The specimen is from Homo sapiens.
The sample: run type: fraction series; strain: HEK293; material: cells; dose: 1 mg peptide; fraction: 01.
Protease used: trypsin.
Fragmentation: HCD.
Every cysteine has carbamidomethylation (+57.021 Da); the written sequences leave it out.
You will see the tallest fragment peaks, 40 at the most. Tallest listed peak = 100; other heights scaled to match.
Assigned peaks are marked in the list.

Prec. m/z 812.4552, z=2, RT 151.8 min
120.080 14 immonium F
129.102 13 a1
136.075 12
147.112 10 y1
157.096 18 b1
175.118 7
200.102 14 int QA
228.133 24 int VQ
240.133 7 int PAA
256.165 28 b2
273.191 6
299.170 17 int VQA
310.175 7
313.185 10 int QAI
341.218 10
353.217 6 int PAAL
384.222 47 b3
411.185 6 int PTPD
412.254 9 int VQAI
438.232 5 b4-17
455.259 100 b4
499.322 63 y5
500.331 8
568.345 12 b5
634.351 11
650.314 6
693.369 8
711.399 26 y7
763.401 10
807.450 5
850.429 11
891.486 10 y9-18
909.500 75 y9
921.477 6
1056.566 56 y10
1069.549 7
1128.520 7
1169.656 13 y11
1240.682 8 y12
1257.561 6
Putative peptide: [Carbamyl]-LVQAIFPTPDPAALK (very high, 99%)
Theoretical neutral mass: 1622.9032 Da
Explained intensity: 82%
Bond coverage: 9 of 14
Observed mass: 1622.896 Da